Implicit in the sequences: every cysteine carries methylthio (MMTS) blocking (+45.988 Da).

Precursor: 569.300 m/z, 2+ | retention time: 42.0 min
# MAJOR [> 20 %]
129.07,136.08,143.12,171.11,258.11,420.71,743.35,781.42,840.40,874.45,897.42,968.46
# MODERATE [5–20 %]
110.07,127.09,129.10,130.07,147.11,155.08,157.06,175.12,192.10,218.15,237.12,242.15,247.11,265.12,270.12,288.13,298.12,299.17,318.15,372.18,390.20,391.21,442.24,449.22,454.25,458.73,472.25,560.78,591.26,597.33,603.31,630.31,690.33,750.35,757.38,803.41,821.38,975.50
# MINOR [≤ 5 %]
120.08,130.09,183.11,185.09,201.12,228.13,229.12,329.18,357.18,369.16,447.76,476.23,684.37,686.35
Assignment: GAEVPSPPVER (confidence 99%)
Explained intensity: 25% | Cleavages seen: 6 of 10 | From protein: Zinc phosphodiesterase ELAC protein 2 (Elac2, Q8CGS5) | Protein's organism: Rattus norvegicus | Observed mass: 1136.585 Da | Residues the ladder does not order: G1-A2, P7-E10
Peak identities: b2+ (129.07), y1+ (175.12), b3+ (258.11), y5++ (299.17), a4+ (329.18), b4+ (357.18), y7++ (391.21), precursor-NH3++ (560.78), y5+ (597.33), y6+ (684.37), y7+ (781.42)
Probable co-eluting peptide: YTALVDAEEK (2+), giving y1+ (147.11), b2+ (265.12), y4+ (476.23), y5+ (591.26), y6+ (690.33), y8+ (874.45), y9+ (975.50)

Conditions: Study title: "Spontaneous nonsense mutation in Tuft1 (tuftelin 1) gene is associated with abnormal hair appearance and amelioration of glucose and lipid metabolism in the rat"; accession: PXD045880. Organism of origin: Rattus norvegicus. Liver powder solubilised in 1% SDS, reduced with TCEP, alkylated with MMTS, SP4 cleanup, Lys-C/trypsin digestion, C18 desalting; 50 cm C18 nanoLC, 120 min gradient, Orbitrap Exploris 480 DDA with FAIMS (-40/-60 V). Sample conditions: strain: BXH6 recombinant inbred; material: liver; genotype: wild type. The protease here was trypsin. Spectra from Orbitrap Exploris 480, fragmentation method HCD.